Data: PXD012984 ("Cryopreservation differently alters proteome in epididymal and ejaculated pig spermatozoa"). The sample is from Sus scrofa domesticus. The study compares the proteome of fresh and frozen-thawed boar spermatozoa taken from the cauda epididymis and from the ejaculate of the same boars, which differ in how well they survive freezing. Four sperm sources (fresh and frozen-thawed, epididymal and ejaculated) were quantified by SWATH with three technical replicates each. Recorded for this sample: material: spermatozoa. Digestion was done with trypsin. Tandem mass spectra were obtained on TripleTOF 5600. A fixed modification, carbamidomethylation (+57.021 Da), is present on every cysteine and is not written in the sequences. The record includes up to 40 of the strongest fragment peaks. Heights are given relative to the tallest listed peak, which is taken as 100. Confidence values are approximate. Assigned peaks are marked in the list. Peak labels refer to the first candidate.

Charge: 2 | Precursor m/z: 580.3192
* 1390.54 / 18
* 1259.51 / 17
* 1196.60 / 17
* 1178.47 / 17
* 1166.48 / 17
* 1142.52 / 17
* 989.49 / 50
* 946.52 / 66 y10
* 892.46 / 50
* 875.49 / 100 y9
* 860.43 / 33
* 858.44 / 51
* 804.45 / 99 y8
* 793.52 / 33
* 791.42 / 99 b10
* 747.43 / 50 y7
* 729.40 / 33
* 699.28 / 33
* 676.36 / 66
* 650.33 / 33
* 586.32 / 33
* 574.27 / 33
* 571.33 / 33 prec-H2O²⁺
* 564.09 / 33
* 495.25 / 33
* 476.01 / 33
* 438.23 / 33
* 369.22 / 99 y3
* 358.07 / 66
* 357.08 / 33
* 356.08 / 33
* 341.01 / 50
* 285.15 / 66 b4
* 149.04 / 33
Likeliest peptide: GGVAAGAGLHPPR, probability 0.90
Elemental formula: C50H82N18O14
Precursor error: -1.7 ppm
Matched intensity: 41%
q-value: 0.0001
Source protein: Outer dense fiber protein 2 (ODF2, A0A8D2CG90)
Order not fixed by the main ion series: G1-V3, A7-H10, P11-R13